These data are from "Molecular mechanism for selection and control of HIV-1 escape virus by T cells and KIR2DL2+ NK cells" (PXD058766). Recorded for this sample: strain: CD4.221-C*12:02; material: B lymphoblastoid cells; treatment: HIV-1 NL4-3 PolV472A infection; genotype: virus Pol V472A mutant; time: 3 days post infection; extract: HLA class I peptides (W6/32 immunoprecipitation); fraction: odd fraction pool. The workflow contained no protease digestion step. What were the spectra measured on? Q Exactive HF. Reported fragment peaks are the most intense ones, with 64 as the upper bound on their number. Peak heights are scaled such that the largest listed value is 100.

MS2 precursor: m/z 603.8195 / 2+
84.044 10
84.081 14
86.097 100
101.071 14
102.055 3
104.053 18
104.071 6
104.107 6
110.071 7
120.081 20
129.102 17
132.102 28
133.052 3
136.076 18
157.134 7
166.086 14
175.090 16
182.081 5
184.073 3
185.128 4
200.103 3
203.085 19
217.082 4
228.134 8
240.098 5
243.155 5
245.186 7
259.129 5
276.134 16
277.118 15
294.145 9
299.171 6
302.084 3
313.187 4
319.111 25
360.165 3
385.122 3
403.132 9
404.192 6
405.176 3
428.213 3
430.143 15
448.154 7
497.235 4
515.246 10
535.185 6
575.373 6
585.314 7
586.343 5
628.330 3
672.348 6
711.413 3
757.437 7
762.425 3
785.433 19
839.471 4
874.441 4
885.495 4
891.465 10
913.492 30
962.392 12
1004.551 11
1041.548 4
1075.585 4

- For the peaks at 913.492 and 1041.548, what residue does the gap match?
  Subtraction gives 128.056, which matches the residue mass of glutamine (Q) (128.059).

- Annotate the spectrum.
  imm E-H2O (84.044); imm L/I (86.097); imm Q (101.071); imm E (102.055); imm M (104.053); imm F (120.081); internal AI-CO (157.134); y1 (166.086); a2 (175.090); internal AI (185.128); b2 (203.085); y2-H2O (276.134); y2-NH3 (277.118); y2 (294.145); internal ALQ (313.187); y3-H2O (404.192); y3-NH3 (405.176); b6 (672.348); a7 (757.437); y6 (762.425); b7 (785.433); y7-NH3 (874.441); a8 (885.495); y7 (891.465); b8 (913.492); y8 (1004.551); b9 (1041.548); y9 (1075.585)

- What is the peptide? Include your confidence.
  MAIERALQQF
Confidence: firm, 99%